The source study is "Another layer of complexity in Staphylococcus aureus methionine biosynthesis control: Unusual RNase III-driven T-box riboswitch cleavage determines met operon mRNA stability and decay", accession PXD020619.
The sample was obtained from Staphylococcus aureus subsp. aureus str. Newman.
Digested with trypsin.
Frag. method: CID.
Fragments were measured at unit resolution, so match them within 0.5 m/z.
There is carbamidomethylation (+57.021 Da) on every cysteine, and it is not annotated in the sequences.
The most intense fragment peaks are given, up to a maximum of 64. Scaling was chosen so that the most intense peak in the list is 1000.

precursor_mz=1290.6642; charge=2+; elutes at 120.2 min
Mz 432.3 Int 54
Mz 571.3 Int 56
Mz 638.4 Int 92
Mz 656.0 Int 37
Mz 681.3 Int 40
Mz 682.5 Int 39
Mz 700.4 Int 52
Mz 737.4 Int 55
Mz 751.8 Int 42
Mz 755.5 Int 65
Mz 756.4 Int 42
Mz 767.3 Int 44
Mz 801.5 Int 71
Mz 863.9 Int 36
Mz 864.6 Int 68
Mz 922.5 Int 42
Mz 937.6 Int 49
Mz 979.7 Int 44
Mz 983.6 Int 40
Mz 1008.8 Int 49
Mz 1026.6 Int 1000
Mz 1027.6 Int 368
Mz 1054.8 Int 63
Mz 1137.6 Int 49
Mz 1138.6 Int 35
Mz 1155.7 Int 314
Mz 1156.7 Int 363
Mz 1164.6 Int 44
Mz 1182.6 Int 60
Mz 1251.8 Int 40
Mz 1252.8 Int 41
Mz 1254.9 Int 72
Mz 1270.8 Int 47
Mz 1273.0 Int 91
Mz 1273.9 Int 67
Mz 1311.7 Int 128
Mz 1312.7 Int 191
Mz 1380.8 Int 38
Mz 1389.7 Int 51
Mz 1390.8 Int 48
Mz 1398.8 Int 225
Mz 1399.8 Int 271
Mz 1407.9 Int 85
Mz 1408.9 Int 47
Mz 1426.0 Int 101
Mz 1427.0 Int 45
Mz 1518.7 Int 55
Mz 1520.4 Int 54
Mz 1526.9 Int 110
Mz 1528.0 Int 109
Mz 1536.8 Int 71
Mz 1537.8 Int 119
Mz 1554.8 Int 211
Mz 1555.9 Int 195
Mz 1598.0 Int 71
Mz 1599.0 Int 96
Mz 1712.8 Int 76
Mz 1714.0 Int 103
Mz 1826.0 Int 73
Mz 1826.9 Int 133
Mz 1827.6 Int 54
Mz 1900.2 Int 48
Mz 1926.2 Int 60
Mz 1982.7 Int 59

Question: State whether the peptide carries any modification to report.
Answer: Yes, specifically a heavy SILAC label on R24.

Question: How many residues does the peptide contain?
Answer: It contains 24 residues.

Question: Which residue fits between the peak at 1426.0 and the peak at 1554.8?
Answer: The gap comes to 128.8. The residue that fits is glutamate (E), residue mass 129.0.

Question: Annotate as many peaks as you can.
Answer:
1026.6	y8
1027.6	y8 isotope
1155.7	y9
1398.8	y12
1554.8	b16
1555.9	b16 isotope
1311.7	y11
1537.8	b16-NH3
1526.9	y13
1528.0	y13 isotope
1426.0	b15
638.4	b7-H2O
1407.9	b15-H2O
1712.8	y15
1826.0	y16
1254.9	y10
1598.0	y14
801.5	y6
1536.8	b16-H2O
755.5	b8
1182.6	b12
571.3	y4
737.4	b8-H2O
700.4	y5
1137.6	y9-H2O
1427.0	b15 isotope
1164.6	b12-H2O
1252.8	b13-NH3
1251.8	b13-H2O
983.6	b10
1380.8	y12-H2O

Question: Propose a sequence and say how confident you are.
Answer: VLDGAVTVLDAQSGVEPQTETVWR(+10)
Match confidence: 0.99
Close rivals: none in contention

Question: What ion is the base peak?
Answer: For m/z 1026.6, the assignment is y8: the last 8 residues (PQTETVWR), charge 1+.